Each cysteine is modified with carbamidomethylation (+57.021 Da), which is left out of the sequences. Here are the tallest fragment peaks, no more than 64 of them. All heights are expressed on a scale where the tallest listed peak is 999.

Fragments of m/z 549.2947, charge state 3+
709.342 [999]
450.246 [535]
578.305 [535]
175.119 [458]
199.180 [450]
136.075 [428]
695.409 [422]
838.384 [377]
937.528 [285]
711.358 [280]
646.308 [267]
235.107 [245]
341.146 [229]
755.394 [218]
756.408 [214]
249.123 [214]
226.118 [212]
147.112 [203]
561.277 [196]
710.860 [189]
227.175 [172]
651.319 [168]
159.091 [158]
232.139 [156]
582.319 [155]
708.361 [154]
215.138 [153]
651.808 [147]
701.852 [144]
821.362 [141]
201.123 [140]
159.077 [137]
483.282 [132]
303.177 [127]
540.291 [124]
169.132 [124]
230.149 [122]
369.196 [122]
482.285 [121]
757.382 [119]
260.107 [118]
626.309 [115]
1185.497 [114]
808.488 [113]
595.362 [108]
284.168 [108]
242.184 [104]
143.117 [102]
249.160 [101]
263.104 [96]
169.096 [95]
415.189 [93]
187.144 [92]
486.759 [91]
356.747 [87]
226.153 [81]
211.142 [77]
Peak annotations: y1+ +R = 175.119, y2+ +Q = 303.177, y3+ +F = 450.246, y4+ +Q = 578.305, y5+ +M = 709.342, y6+ +E = 838.384, y10++ = 646.308, b2+ +LL = 227.175, b6+ = 695.409, b7+ +L = 808.488, b8+ +E = 937.528, y4-NH3+ = 561.277, y6-NH3+ = 821.362, b3-H2O++ = 169.132, a2+ = 199.180, int(PQ) = 226.118, int(KP) = 226.153, int(LK) = 242.184, int(MQ) = 260.107, int(PQD) = 341.146
First choice: LLKPQDLEMQFQR [confident, 99%]
Formula: C73H120N20O21S; Theoretical neutral mass: 1644.8658 Da; Precursor mass error: -2.1 ppm; Cleavages seen: 9 of 12; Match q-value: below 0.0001; Protein's organism: Homo sapiens; Observed mass: 1644.862 Da
Looks chimeric with: TKLGEDMLCLLHGR, 3+, precursor 548.28. Ions: b2+ = 230.149, y2+ = 232.139, y3+ = 369.196, y4+ = 482.285, y5+ = 595.362, y6+ = 755.394

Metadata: Source organism: Homo sapiens. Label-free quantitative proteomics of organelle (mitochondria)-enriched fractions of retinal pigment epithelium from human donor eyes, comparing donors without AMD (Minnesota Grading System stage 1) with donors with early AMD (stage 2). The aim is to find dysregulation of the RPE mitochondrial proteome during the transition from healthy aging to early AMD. Experimental condition: material: retinal pigment epithelium, organelle-enriched fraction; clinical group: early AMD (Minnesota Grading System stage 2). For digestion, trypsin was used. Instrument: Orbitrap Fusion Lumos.